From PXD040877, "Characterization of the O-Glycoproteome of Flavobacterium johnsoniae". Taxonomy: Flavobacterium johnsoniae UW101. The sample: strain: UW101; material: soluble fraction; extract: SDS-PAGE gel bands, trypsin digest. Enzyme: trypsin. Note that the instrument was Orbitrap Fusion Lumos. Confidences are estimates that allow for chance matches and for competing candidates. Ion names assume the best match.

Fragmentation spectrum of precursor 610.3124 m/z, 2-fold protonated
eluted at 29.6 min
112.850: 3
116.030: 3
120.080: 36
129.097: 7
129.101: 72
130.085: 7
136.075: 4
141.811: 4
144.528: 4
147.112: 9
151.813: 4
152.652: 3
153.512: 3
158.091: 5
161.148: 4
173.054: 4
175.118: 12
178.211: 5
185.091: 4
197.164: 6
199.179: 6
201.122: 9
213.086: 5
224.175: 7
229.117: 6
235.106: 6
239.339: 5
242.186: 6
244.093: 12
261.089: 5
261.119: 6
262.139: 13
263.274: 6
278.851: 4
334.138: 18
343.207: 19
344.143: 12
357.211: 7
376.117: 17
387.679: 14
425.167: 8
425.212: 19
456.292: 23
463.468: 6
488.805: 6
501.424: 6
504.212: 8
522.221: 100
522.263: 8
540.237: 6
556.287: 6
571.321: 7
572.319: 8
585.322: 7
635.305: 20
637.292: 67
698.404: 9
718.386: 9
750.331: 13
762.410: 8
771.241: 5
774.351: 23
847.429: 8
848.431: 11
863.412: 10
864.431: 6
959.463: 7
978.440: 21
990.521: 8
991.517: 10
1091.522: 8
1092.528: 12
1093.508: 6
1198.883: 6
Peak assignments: {"y4": 522.221, "y1-H2O": 129.101, "y8": 978.440, "y5": 635.305, "int(PM[+31.9898]D)": 376.117, "y6": 750.331, "y2": 262.139, "int(DLD)": 344.143, "y7": 863.412, "y1": 147.112, "b6": 698.404, "y4-H2O": 504.212, "y3": 425.167, "y9": 1091.522, "b5": 585.322, "b3": 357.211, "b2-H2O": 224.175, "y1-NH3": 130.085, "b2": 242.186}
Top hit: KLDLDIPM[+31.9898]DK (highly likely)
Modified residues: dioxidation on M8
Elemental formula: C52H90N12O19S
Theoretical neutral mass: 1218.6166 Da
Share of listed intensity explained: 41%
Backbone bonds with an ion: 9 of 9
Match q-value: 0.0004
Protein's organism: Flavobacterium johnsoniae
Precursor neutral mass: 1218.610 Da